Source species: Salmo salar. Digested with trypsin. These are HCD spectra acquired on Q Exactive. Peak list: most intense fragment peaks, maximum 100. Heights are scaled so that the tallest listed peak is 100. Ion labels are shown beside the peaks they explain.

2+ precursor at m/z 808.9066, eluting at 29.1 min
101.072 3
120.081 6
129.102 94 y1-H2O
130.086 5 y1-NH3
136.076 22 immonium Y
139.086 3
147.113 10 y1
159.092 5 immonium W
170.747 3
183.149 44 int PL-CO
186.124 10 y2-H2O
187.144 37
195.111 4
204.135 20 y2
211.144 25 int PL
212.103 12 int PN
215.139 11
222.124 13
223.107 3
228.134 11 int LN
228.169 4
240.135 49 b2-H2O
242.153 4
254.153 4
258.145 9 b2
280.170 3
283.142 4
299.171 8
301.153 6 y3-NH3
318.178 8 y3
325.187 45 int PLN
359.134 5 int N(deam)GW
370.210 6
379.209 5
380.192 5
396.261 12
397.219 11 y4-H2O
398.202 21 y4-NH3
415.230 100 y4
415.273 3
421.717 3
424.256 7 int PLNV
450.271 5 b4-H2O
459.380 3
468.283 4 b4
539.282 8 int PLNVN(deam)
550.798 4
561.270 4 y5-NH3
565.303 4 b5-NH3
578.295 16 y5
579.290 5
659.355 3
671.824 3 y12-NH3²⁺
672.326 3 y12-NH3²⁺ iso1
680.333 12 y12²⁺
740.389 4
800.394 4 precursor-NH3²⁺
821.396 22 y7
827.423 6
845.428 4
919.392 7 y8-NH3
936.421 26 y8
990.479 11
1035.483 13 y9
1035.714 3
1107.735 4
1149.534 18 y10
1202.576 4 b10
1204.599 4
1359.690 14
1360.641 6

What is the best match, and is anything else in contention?
EKPLNVN(deam)GWYPNGK
Match probability: 99%
Alternative assignments: -

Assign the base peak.
It is y4 at m/z 415.230: the last 4 residues (PNGK), charge 1+.